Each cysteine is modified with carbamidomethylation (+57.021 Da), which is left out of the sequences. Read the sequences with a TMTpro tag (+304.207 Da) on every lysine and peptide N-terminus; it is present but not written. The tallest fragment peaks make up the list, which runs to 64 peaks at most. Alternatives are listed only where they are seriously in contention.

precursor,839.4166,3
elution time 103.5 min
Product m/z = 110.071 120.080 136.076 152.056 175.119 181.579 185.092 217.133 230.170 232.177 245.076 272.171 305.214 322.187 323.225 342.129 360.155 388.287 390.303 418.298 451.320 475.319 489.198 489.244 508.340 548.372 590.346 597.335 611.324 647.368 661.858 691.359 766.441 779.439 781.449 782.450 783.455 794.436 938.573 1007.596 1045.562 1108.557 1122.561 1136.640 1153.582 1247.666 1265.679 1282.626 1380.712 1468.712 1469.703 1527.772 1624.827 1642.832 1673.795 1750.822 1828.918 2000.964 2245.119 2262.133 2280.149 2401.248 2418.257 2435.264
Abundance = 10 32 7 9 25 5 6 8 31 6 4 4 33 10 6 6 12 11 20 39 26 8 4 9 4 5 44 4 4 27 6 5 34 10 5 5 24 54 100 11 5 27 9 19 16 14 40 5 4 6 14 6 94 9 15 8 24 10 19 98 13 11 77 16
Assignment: IGDGFPFDEES[Phospho]PSKFR
Estimated probability: 99%
PTMs: phosphorylation on S11
Mass error: -0.1 ppm
Intensity explained: 55%
Bonds covered: 10 of 15
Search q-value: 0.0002
Taxon: Mus musculus
Peak annotations: y5+ = 938.57, y11-H3PO4+ = 1624.83, b5+ = 794.44, b3+ = 590.35, y8-H3PO4+ = 1265.68, b1+ = 418.30, a5+ = 766.44, intact tag = 305.21, F immonium = 120.08, b4+ = 647.37, y1+ = 175.12, y13-H3PO4+ = 1828.92, a1+ = 390.30, y7-H3PO4+ = 1136.64, b8+ = 1153.58, int PFD = 360.16, y6-H3PO4+ = 1007.60, y15-H3PO4+ = 2000.96, y2+ = 322.19, b2+ = 475.32, int PS = 185.09, y10-H3PO4+ = 1527.77, b9+ = 1282.63, y9-H3PO4+ = 1380.71, int DE = 245.08, int PFDE = 489.20

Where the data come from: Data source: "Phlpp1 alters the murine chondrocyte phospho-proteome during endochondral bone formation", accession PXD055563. Source organism: Mus musculus. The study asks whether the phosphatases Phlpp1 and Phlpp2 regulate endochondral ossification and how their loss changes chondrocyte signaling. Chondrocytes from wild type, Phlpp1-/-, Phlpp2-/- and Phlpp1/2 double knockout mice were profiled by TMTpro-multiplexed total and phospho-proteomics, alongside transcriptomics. Enzymatic digestion was performed using trypsin. Which instrument? Orbitrap Fusion Lumos.